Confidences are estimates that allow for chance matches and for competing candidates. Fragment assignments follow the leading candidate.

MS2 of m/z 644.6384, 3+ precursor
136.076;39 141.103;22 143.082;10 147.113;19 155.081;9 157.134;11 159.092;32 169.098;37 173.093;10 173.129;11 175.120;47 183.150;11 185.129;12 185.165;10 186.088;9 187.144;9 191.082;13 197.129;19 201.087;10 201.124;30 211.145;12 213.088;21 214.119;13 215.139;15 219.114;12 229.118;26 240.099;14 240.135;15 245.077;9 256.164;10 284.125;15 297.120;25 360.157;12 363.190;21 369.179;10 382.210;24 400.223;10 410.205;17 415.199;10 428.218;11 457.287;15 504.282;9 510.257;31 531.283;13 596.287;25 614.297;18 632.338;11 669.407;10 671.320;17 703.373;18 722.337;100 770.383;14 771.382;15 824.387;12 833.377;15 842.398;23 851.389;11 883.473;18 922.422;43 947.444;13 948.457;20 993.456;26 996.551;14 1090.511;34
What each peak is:
- y1+ +K, 147.113
- y3+ +SE, 363.190
- y4+ +F, 510.257
- y6+ +PD, 722.337
- y7+ +E, 851.389
- y8+ +A, 922.422
- y9+ +A, 993.456
- y10+ +P, 1090.511
- b4+, 428.218
- b5+ +W, 614.297
- b7+ +LD, 842.398
- y3-H2O++, 173.093
- y7-H2O+, 833.377
- b2-H2O+, 240.099
- b3-H2O+, 297.120
- b4-H2O+, 410.205
- b5-H2O+, 596.287
- b7-H2O+, 824.387
- a4+, 400.223
- int(PA-CO), 141.103
- int(AA), 143.082
- int(PA), 169.098
- int(QG), 186.088
- int(AE), 201.087
- int(LD-CO), 201.124
- int(DP), 213.088
- int(LD), 229.118
- int(PAA), 240.135
- int(DPA), 284.125
- int(PDF), 360.157
- int(PAAE), 369.179
- int(WLD), 415.199
- imm W, 159.092
Peptide candidates:
* EQGLWLDPAAEPDFSEK	near certain
Molecular formula: C87H126N20O30 | Precursor mass error: -0.8 ppm | Explained intensity: 61% | Organism: Streptomyces rimosus | Measured neutral mass: 1930.893 Da | Order not shown by the fragments: E1-L4, L6-D7, P12-D13, S15-E16

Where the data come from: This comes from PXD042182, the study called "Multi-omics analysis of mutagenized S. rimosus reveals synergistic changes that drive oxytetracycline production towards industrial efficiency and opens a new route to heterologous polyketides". Organism of origin: Streptomyces rimosus subsp. rimosus. Conditions of this sample: material: cells. Digestion protease: trypsin. Data acquired on Q Exactive HF. Fragment m/z values are singly charged equivalents where a charge could be assigned, and as recorded otherwise.